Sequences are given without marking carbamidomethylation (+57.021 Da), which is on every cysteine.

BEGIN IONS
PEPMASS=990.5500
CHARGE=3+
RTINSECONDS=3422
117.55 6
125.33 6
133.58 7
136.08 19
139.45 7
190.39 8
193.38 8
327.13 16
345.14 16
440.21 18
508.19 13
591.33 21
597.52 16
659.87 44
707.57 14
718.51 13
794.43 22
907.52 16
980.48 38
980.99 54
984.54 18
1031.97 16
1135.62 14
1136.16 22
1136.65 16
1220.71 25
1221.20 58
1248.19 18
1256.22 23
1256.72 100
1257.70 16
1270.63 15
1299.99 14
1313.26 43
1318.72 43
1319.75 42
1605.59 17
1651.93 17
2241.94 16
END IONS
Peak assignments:
imm(Y) 136.08
b4-H2O+ 327.13
b4+ 345.14
b5-H2O+ 440.21
b12++ 591.33
y13++ 659.87
y7+ 794.43
y8+ 907.52
p-H2O+++ 984.54
y23++ 1221.20
y24-NH3++ 1248.19
y24++ 1256.72
y25++ 1313.26
y13+ 1318.72
b16+ 1651.93
Likeliest peptide: DAGTIAGLNVLRIIN[+0.9840]EPTAAAIAYGLDKK
Match probability: 0.60
Alternatives: DAGTIAGLNVLRIINEPTAAAIAYGLDKK with an M+1 precursor, probability 0.15; DAGTIAGLN[+0.9840]VLRIINEPTAAAIAYGLDKK, probability 0.10
Protein: Heat shock cognate 71 kDa protein (HSPA8, P11142)
Precursor neutral mass: 2968.628 Da

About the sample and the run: The specimen is from Homo sapiens. Proteins were cut into peptides with trypsin. Precursor fragmentation: HCD.